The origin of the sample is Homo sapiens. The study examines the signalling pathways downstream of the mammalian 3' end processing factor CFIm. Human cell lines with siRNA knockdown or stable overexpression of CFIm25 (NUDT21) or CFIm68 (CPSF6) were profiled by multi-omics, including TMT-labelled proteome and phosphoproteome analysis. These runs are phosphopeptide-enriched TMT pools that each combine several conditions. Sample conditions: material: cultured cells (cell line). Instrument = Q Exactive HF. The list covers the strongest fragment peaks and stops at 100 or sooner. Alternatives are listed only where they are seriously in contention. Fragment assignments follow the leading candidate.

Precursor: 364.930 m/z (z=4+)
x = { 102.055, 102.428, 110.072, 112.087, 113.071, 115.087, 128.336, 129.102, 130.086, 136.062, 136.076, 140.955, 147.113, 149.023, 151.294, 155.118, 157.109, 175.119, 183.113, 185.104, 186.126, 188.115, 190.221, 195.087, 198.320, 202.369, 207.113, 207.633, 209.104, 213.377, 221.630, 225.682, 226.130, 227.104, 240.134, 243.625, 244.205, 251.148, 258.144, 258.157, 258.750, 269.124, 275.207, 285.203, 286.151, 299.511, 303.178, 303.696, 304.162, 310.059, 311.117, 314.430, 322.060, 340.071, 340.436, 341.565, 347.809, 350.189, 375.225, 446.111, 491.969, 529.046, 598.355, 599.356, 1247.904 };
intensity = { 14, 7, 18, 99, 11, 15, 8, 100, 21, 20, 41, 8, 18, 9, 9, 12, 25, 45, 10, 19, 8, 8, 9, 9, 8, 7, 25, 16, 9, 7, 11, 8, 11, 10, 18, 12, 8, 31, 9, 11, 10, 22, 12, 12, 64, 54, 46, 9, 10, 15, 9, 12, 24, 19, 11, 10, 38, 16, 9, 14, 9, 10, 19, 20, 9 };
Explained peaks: -
Assignment: unknown